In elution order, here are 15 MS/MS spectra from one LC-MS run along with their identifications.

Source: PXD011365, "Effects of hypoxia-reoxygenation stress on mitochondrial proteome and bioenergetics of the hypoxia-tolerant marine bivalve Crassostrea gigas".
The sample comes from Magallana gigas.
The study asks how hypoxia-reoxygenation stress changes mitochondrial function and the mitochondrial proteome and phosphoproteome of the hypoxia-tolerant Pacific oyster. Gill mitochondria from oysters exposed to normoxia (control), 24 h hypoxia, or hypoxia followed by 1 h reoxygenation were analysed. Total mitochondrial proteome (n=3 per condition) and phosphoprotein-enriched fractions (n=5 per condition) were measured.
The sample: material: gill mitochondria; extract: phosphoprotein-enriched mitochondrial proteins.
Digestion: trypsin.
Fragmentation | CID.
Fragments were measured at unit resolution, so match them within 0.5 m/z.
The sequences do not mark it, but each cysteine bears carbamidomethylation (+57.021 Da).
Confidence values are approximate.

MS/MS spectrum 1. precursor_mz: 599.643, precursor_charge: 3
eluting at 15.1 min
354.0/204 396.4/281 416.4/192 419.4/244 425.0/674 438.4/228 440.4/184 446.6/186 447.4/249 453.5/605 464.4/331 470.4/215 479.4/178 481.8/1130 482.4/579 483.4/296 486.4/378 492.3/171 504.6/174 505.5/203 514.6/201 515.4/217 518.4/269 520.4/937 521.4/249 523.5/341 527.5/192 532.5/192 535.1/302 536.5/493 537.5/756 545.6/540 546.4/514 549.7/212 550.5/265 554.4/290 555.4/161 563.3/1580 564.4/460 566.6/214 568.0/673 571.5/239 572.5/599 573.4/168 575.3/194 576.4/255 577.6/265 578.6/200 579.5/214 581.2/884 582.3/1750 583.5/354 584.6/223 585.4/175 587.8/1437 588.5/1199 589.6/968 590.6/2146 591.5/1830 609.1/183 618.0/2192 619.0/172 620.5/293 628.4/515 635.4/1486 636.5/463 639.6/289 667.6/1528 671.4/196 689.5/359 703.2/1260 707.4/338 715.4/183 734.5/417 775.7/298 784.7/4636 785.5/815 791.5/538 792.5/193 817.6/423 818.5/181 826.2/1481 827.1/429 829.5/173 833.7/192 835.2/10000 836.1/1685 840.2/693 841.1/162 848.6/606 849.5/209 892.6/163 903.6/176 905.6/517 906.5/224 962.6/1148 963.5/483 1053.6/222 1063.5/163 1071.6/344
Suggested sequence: KTYAVGSQGGGGVDTSGKK
P(correct): 0.99
Formula: C75H125N23O28; Share of listed intensity explained: 51%; Residues whose order the peaks leave open: S16-K19
Peak assignments:
419.4,y4
481.8,y11++
520.4,y5
521.4,y5 M+1
563.3,b5
564.4,b5 M+1
618.0,y14++
620.5,b6
635.4,y6
636.5,y6 M+1
667.6,y15++
703.2,y16++
707.4,b7
734.5,y7
784.7,y17++
791.5,y8
792.5,y8 M+1
826.2,b18++ or y18-H2O++
835.2,y18++
848.6,y9
849.5,y9 M+1
892.6,b9
905.6,y10
906.5,y10 M+1
962.6,y11
963.5,y11 M+1

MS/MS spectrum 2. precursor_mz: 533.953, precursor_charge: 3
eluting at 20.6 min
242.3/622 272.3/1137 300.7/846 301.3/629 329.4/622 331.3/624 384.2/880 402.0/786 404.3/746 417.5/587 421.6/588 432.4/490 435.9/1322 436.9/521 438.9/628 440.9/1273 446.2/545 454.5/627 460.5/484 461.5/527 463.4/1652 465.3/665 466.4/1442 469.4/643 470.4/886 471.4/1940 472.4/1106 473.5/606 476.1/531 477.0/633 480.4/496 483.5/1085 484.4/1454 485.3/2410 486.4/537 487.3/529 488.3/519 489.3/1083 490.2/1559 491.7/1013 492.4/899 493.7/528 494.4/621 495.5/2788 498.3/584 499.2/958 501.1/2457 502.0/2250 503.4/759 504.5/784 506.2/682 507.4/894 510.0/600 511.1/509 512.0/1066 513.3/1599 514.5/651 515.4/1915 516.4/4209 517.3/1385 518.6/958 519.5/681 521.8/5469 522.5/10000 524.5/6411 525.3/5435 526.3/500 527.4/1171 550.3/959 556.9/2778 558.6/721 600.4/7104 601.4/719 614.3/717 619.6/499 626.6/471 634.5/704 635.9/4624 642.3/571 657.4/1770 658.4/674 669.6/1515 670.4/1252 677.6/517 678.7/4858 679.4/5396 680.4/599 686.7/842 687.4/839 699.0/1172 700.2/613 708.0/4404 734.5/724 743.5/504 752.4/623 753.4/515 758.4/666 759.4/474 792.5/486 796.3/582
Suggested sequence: NLKEQQTTGPVASAR
P(correct): 0.99
Formula: C66H114N22O24; Share of listed intensity explained: 12%; Residues whose order the peaks leave open: N1-T7, A12-R15
Peak assignments:
404.3,y4
463.4,b8-H2O++
501.1,b9++
503.4,y5
600.4,y6
601.4,y6 M+1
657.4,y7
658.4,y7 M+1
758.4,y8

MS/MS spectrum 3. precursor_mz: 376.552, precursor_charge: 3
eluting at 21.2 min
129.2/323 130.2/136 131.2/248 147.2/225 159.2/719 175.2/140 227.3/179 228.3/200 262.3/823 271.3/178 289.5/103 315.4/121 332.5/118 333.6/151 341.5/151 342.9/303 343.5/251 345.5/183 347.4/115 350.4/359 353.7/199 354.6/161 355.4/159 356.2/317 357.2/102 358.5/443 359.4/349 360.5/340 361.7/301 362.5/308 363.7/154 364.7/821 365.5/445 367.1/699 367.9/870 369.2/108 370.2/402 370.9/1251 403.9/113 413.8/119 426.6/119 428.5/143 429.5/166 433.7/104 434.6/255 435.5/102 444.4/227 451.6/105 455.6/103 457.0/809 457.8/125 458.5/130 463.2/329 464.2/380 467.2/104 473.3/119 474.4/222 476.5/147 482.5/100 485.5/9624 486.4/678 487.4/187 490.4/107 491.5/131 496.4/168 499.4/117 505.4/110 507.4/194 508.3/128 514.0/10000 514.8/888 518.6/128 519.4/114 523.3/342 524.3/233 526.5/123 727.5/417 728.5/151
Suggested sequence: TGGGKPGEAILK
P(correct): 0.99
Formula: C49H86N14O16; Share of listed intensity explained: 60%; Residues whose order the peaks leave open: G4-K5, P6-E8, A9-L11
Peak assignments:
147.2,y1
159.2,b2
364.7,y7++
370.9,precursor-H2O+++
444.4,y4
457.0,y9++
485.5,y10++
514.0,y11++
727.5,y7
728.5,y7 M+1

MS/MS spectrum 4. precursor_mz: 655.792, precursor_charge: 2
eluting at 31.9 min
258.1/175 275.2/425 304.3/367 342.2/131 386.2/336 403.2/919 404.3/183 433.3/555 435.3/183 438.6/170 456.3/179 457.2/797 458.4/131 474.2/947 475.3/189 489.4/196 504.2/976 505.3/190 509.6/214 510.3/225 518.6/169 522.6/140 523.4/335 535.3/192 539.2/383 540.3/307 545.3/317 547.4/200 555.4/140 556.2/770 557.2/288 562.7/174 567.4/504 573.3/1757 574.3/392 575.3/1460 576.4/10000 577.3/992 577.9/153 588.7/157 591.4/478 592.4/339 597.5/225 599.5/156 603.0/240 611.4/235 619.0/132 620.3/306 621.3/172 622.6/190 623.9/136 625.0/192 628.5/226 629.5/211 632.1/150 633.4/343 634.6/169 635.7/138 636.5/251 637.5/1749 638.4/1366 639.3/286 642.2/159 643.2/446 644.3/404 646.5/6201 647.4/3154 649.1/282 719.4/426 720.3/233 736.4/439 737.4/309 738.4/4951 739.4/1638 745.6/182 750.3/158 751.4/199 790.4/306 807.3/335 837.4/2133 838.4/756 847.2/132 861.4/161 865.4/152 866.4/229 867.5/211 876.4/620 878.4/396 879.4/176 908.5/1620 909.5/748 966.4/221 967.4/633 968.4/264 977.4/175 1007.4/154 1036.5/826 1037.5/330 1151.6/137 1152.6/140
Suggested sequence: CNQAVYAAEER
P(correct): 0.99
Formula: C53H83N17O20S; Share of listed intensity explained: 50%; Organism: Magallana gigas; Residues whose order the peaks leave open: C1-N2, E10-R11
Peak assignments:
275.2,b2
304.3,y2
386.2,b3-NH3
403.2,b3
404.3,b3 M+1
433.3,y3
457.2,b4-NH3
458.4,b4-NH3 M+1
474.2,b4
475.3,b4 M+1
504.2,y4
505.3,y4 M+1
545.3,a5
556.2,b5-NH3
573.3,b5
574.3,b5 M+1
575.3,y5
646.5,precursor-H2O++
719.4,b6-NH3
736.4,b6
738.4,y6
739.4,y6 M+1
790.4,b7-NH3
807.3,b7
837.4,y7
838.4,y7 M+1
878.4,b8
879.4,b8 M+1
908.5,y8
909.5,y8 M+1
1036.5,y9
1037.5,y9 M+1

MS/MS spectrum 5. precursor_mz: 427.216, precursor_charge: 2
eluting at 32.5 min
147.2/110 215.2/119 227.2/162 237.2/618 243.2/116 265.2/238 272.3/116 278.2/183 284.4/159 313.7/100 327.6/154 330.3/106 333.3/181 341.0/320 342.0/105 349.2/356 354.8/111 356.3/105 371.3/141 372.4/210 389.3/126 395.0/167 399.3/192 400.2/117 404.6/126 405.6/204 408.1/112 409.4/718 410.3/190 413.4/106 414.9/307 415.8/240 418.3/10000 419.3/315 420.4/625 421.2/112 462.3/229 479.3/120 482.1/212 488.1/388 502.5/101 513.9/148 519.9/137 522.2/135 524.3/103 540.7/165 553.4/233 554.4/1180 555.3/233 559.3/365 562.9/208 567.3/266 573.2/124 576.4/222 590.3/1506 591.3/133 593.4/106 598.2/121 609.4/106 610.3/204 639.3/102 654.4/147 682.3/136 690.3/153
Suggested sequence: QASFAAMK
P(correct): 0.99
Formula: C37H60N10O11S; Share of listed intensity explained: 50%; Organism: Magallana gigas; Residues whose order the peaks leave open: Q1-S3, M7-K8
Peak assignments:
349.2,y3
418.3,precursor-H2O++
420.4,y4
421.2,y4 M+1
488.1,b5-NH3
559.3,b6-NH3
567.3,y5
576.4,b6

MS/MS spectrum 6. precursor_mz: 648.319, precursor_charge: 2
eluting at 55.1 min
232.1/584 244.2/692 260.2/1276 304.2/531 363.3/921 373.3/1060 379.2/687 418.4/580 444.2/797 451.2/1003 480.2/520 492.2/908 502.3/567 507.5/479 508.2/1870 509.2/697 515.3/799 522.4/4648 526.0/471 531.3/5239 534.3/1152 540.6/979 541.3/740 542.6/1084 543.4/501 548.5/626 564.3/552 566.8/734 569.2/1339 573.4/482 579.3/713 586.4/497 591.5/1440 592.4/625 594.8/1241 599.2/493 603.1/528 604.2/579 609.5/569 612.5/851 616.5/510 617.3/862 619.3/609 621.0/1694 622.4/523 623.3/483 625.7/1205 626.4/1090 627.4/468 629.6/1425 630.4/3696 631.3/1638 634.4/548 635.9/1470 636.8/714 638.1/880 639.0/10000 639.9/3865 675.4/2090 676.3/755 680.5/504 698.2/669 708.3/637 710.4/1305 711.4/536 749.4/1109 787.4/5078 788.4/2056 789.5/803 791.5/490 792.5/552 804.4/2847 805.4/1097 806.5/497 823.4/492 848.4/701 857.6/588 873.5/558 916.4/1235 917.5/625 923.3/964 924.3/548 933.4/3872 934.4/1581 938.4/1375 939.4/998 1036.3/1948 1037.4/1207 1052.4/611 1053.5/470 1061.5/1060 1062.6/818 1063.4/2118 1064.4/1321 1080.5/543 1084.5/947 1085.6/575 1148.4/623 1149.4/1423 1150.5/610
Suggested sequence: YAQEECAAILK
P(correct): 0.99
Formula: C56H90N14O19S; Share of listed intensity explained: 48%; Residues whose order the peaks leave open: Y1-A2
Peak assignments:
260.2,y2
363.3,b3
373.3,y3
444.2,y4
492.2,b4
515.3,y5
522.4,y9-H2O++
531.3,y9++
603.1,b5-H2O
604.2,b5-NH3
621.0,b5
639.0,precursor-H2O++
675.4,y6
676.3,y6 M+1
787.4,y7-NH3
788.4,y7-NH3 M+1
804.4,y7
805.4,y7 M+1
916.4,y8-NH3
917.5,y8-NH3 M+1
923.3,b8
924.3,b8 M+1
933.4,y8
934.4,y8 M+1
1036.3,b9
1037.4,b9 M+1
1061.5,y9
1062.6,y9 M+1
1149.4,b10
1150.5,b10 M+1

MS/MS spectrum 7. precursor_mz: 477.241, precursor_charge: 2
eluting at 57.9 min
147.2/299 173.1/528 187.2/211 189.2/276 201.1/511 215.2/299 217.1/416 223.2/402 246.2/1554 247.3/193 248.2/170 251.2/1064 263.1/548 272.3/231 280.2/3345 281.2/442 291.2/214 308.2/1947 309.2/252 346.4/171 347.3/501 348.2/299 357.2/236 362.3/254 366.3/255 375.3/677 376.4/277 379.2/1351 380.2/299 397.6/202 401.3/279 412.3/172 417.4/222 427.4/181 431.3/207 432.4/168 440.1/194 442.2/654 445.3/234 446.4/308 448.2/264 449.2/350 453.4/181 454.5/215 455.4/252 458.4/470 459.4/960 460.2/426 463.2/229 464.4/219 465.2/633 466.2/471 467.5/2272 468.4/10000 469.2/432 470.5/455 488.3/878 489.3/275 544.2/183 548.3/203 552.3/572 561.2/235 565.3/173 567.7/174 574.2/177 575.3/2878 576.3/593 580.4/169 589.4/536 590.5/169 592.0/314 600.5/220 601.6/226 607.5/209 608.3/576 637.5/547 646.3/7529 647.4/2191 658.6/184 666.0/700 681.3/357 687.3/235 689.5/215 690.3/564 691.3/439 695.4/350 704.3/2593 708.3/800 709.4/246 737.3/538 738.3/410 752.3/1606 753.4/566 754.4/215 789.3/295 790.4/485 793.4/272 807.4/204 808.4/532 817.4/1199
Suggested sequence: CFASIEVK
P(correct): 0.99
Formula: C42H68N10O13S; Share of listed intensity explained: 52%; Residues whose order the peaks leave open: none
Peak assignments:
147.2,y1
246.2,y2
280.2,a2
308.2,b2
357.2,y3-H2O
375.3,y3
379.2,b3
380.2,b3 M+1
448.2,b4-H2O
468.4,precursor-H2O++
488.3,y4
489.3,y4 M+1
575.3,y5
576.3,y5 M+1
646.3,y6
647.4,y6 M+1
690.3,b6-H2O
708.3,b6
709.4,b6 M+1
793.4,y7
807.4,b7

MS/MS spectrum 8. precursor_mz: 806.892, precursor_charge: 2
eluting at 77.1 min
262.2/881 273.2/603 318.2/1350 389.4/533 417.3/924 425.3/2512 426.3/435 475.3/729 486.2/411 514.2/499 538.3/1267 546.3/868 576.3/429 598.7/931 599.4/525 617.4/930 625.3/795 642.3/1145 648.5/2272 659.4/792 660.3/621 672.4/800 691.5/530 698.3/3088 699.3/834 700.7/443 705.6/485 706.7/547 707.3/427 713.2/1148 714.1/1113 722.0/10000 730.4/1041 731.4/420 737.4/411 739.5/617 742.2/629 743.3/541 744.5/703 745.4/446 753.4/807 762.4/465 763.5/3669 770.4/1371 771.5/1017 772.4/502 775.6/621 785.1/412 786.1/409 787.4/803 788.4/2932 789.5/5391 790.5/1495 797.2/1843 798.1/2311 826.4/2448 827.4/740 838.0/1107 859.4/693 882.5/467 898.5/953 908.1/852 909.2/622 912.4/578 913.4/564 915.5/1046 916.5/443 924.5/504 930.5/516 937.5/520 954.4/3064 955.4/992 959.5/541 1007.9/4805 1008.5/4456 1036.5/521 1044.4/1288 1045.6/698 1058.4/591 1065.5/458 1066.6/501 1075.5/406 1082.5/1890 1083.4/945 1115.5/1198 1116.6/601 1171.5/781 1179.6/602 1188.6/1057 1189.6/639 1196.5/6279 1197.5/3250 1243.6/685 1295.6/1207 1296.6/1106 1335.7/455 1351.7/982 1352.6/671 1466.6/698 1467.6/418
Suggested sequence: GIFVNQQQCLYDK
P(correct): 0.99
Formula: C71H109N19O22S; Share of listed intensity explained: 52%; Residues whose order the peaks leave open: G1-I2
Peak assignments:
262.2,y2
318.2,b3
417.3,b4
425.3,y3
426.3,y3 M+1
514.2,b5-NH3
538.3,y4
598.7,y9++
642.3,b6-NH3
648.5,y10++
659.4,b6
698.3,y5
699.3,y5 M+1
722.0,y11++
770.4,b7-NH3
787.4,b7
798.1,precursor-H2O++
826.4,y6
827.4,y6 M+1
898.5,b8-NH3
915.5,b8
916.5,b8 M+1
937.5,y7-NH3
954.4,y7
955.4,y7 M+1
1058.4,b9-NH3
1075.5,b9
1082.5,y8
1083.4,y8 M+1
1171.5,b10-NH3
1179.6,y9-NH3
1188.6,b10
1189.6,b10 M+1
1196.5,y9
1197.5,y9 M+1
1295.6,y10
1296.6,y10 M+1
1351.7,b11
1352.6,b11 M+1
1466.6,b12
1467.6,b12 M+1

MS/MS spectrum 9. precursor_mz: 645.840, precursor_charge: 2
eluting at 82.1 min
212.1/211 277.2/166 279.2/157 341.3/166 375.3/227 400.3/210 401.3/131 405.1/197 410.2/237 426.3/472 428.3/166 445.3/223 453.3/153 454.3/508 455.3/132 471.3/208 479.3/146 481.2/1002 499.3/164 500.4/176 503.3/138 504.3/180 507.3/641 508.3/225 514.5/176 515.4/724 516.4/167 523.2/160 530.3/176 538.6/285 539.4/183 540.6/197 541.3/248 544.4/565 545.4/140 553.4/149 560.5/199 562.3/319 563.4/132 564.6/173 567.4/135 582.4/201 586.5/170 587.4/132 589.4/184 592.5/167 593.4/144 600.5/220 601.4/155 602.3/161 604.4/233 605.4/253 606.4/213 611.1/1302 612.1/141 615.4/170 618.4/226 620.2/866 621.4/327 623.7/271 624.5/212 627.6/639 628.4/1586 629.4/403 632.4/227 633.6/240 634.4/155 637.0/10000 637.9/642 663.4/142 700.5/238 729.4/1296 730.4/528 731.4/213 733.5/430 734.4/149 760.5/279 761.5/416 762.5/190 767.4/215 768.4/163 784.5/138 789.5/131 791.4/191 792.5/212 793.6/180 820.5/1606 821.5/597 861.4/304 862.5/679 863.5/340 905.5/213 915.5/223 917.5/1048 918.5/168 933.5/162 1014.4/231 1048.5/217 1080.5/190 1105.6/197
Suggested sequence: QNDISLLCTVK
P(correct): 0.99
Formula: C54H95N15O19S; Share of listed intensity explained: 39%; Residues whose order the peaks leave open: Q1-N2, D3-I4, C8-K11
Peak assignments:
454.3,b4-NH3
455.3,b4-NH3 M+1
471.3,b4
507.3,y4
508.3,y4 M+1
541.3,b5-NH3
620.2,y5
637.0,precursor-H2O++
733.5,y6
734.4,y6 M+1
767.4,b7-NH3
820.5,y7
821.5,y7 M+1
915.5,y8-H2O
1048.5,y9

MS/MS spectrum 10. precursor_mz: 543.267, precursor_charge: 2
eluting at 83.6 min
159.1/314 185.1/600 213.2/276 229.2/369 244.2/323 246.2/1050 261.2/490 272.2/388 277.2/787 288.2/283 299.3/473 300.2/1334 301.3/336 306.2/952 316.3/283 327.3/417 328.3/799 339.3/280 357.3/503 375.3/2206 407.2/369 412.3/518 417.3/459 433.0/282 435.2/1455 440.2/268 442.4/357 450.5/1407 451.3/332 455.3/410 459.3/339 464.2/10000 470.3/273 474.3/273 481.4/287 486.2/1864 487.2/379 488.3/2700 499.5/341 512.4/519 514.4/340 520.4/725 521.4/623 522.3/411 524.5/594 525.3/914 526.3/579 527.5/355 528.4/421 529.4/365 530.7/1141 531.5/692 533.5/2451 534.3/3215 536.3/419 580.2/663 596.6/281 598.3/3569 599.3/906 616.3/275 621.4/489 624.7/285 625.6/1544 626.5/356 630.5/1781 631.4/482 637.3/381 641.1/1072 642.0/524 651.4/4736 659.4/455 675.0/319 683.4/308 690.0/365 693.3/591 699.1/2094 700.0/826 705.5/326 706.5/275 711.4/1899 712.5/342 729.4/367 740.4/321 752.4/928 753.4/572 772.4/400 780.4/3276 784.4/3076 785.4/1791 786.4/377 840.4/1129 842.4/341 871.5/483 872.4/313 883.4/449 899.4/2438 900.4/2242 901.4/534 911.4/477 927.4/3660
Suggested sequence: SAFEYLEAR
P(correct): 0.99
Formula: C49H72N12O16; Share of listed intensity explained: 45%; Residues whose order the peaks leave open: S1-A2
Peak assignments:
159.1,b2
229.2,y2-NH3
246.2,y2
288.2,b3-H2O
306.2,b3
375.3,y3
417.3,b4-H2O
435.2,b4
464.2,y7++
470.3,y4-H2O
488.3,y4
534.3,precursor-H2O++
598.3,b5
599.3,b5 M+1
651.4,y5
693.3,b6-H2O
711.4,b6
712.5,b6 M+1
780.4,y6
840.4,b7
911.4,b8
927.4,y7

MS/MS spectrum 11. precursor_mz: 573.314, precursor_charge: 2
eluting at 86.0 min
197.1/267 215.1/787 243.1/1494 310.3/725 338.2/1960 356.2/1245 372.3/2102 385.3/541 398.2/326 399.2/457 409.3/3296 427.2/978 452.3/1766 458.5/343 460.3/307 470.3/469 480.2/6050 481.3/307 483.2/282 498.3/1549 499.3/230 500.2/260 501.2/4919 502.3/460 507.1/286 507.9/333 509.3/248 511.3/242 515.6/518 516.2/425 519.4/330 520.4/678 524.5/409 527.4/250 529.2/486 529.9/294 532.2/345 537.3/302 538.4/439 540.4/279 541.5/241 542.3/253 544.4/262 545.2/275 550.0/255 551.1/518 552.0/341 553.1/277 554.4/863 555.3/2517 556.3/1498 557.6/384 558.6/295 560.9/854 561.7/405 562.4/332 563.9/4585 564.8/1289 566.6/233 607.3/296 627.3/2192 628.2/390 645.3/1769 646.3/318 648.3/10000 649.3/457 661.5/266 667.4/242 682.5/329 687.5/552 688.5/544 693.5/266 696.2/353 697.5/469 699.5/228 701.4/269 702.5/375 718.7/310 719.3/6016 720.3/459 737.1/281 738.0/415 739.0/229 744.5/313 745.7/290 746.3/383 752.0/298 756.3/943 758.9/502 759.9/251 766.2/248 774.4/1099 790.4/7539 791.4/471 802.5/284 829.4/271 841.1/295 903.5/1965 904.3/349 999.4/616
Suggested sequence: ELIAAFEPQK
P(correct): 0.99
Formula: C53H84N12O16; Share of listed intensity explained: 69%; Residues whose order the peaks leave open: E1-L2, P8-K10
Peak assignments:
215.1,a2
243.1,b2
338.2,b3-H2O
356.2,b3
372.3,y3
399.2,a4
409.3,b4-H2O
427.2,b4
452.3,y8++
480.2,b5-H2O
481.3,b5-H2O M+1
483.2,y4-H2O
498.3,b5
499.3,b5 M+1
501.2,y4
502.3,y4 M+1
563.9,precursor-H2O++
627.3,b6-H2O
628.2,b6-H2O M+1
645.3,b6
646.3,b6 M+1
648.3,y5
649.3,y5 M+1
719.3,y6
720.3,y6 M+1
756.3,b7-H2O
774.4,b7
790.4,y7
791.4,y7 M+1
903.5,y8
904.3,y8 M+1

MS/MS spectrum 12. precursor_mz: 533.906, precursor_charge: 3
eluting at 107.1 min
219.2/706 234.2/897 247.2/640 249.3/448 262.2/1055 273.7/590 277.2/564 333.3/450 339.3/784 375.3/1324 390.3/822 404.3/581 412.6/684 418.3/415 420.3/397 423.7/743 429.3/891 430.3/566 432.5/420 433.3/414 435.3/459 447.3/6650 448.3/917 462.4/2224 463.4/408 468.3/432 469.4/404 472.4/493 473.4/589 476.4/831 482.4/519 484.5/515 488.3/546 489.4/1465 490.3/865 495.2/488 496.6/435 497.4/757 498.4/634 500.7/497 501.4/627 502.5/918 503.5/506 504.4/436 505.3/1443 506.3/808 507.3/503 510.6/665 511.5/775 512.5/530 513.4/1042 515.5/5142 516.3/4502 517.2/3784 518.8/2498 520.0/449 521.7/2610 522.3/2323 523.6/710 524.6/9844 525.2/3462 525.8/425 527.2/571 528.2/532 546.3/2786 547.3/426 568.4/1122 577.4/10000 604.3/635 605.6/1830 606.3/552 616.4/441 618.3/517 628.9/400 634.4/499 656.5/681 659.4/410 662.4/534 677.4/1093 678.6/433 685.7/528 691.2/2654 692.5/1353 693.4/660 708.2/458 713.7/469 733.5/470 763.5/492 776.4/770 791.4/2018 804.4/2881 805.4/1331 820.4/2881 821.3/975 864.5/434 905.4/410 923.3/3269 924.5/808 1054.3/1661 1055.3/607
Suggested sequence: QWTGDMGFMVGTNR
P(correct): 0.99
Formula: C68H102N20O21S2; Share of listed intensity explained: 31%; Organism: Magallana gigas; Residues whose order the peaks leave open: Q1-G7, T12-R14
Peak assignments:
390.3,y3
429.3,y4-H2O
447.3,y4
448.3,y4 M+1
462.4,b8++
518.8,b9-H2O++
546.3,y5
547.3,y5 M+1
568.4,b10-H2O++
577.4,b10++
677.4,y6
678.6,y6 M+1
691.2,a6
776.4,b7
923.3,b8
924.5,b8 M+1
1054.3,b9
1055.3,b9 M+1

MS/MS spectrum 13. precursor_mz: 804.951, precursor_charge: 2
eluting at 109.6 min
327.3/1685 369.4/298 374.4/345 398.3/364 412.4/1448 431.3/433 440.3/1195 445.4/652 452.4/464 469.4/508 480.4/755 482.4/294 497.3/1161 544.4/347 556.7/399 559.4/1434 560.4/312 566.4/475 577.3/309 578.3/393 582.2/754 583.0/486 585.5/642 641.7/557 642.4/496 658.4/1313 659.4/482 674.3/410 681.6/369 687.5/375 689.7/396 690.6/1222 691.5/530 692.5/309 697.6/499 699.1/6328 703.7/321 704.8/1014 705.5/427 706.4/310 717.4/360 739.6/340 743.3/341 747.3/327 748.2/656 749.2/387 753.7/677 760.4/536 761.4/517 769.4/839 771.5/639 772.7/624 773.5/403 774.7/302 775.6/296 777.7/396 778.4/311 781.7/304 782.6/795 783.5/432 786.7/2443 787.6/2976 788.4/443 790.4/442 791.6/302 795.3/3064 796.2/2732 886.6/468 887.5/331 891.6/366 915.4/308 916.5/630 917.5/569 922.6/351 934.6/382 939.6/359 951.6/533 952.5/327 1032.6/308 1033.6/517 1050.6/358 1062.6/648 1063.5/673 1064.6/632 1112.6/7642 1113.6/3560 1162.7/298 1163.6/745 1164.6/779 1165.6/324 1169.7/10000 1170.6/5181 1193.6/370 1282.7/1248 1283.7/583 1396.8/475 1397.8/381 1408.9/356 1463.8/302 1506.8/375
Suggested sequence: LVNIGPEDIVNANLK
P(correct): 0.99
Formula: C71H121N19O23; Share of listed intensity explained: 56%; Residues whose order the peaks leave open: L1-V2, P6-E7, N13-K15
Peak assignments:
327.3,b3
374.4,y3
412.4,a4
440.3,b4
445.4,y4
469.4,a5
480.4,b5-NH3
497.3,b5
559.4,y5
560.4,y5 M+1
566.4,a6
658.4,y6
659.4,y6 M+1
699.1,y13++
705.5,b7-H2O
771.5,y7
886.6,y8
887.5,y8 M+1
951.6,b9
952.5,b9 M+1
1032.6,b10-H2O
1033.6,b10-NH3
1050.6,b10
1112.6,y10
1113.6,y10 M+1
1164.6,b11
1165.6,b11 M+1
1169.7,y11
1170.6,y11 M+1
1282.7,y12
1283.7,y12 M+1
1396.8,y13
1397.8,y13 M+1

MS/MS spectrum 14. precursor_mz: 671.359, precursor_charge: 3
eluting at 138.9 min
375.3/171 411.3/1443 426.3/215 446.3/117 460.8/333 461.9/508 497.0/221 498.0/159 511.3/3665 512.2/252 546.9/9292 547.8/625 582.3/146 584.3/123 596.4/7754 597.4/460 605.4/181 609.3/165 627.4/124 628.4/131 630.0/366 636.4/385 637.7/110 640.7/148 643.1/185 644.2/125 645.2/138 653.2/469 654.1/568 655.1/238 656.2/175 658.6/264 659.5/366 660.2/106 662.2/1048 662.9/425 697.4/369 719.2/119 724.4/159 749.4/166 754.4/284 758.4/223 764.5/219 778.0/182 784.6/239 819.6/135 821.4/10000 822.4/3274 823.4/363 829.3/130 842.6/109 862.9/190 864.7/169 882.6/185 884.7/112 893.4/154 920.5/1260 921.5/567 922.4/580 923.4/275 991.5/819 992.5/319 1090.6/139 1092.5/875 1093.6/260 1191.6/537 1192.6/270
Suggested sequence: CPALAAIGPAVAVPDYASLR
P(correct): 0.99
Formula: C90H146N24O26S; Share of listed intensity explained: 80%; Residues whose order the peaks leave open: C1-I7, P9-A10, P14-R20
Peak assignments:
411.3,y7++
460.8,y8++
461.9,b10++
511.3,b11++
546.9,b12++
596.4,b13++
630.0,y12++
658.6,y13++
697.4,b7
754.4,b8
821.4,y7
822.4,y7 M+1
920.5,y8
921.5,y8 M+1
922.4,b10
923.4,b10 M+1
991.5,y9
992.5,y9 M+1
1092.5,b12
1093.6,b12 M+1
1191.6,b13
1192.6,b13 M+1

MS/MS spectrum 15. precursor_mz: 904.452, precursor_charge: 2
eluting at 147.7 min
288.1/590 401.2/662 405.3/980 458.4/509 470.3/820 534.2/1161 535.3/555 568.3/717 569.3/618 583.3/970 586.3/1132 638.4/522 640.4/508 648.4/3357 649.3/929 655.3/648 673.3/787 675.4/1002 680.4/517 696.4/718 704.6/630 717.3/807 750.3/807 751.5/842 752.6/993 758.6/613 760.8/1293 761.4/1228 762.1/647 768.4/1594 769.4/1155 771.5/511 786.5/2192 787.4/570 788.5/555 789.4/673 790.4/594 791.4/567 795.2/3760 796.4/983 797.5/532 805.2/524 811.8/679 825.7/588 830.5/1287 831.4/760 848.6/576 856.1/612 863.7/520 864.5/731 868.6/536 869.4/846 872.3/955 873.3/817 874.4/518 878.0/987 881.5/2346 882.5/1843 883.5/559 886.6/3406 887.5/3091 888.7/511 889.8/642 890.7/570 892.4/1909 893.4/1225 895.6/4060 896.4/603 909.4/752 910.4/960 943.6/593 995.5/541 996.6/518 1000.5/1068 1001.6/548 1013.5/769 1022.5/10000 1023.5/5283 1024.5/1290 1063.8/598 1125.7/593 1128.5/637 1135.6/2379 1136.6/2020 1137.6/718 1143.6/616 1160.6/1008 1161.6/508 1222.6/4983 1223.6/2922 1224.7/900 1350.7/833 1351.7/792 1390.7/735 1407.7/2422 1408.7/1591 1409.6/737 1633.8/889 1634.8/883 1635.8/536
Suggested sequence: TGEIGQSIINFNEMVR
P(correct): 0.99
Formula: C77H126N22O26S; Share of listed intensity explained: 58%; Residues whose order the peaks leave open: T1-E3, M14-V15
Peak assignments:
288.1,b3
401.2,b4
405.3,y3
534.2,y4
535.3,y4 M+1
586.3,b6
648.4,y5
649.3,y5 M+1
655.3,b7-H2O
673.3,b7
768.4,b8-H2O
786.5,b8
787.4,b8 M+1
795.2,y6
796.4,y6 M+1
881.5,b9-H2O
892.4,y7-NH3
893.4,y7-NH3 M+1
895.6,precursor-H2O++
909.4,y7
995.5,b10-H2O
1013.5,b10
1022.5,y8
1023.5,y8 M+1
1135.6,y9
1136.6,y9 M+1
1143.6,b11-NH3
1160.6,b11
1161.6,b11 M+1
1222.6,y10
1223.6,y10 M+1
1350.7,y11
1351.7,y11 M+1
1390.7,y12-NH3
1407.7,y12
1408.7,y12 M+1
1633.8,b15
1634.8,b15 M+1